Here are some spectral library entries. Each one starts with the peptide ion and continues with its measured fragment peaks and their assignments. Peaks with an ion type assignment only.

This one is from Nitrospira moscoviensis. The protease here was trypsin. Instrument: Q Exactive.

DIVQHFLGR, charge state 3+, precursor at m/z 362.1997
86.097(55) [L/I immonium] 88.040(12) [a1+] 101.071(3) [Q immonium]
110.071(35) [H immonium] 120.080(8) [F immonium] 158.091(5) [y1-NH3+]
175.119(12) [y1+] 201.122(100) [a2+] 211.107(5) [b2-H2O+]
215.113(3) [y2-NH3+] 228.134(4) [int. VQ] 229.116(3) [b2+]
232.139(13) [y2+] 257.138(3) [int. HF-CO] 285.133(9) [int. HF]
315.178(24) [y5++] 345.222(13) [y3+] 365.190(3) [int. VQH]
370.696(15) [y6-NH3++] 492.290(33) [y4+] 629.348(29) [y5+]
Confidence: 0.99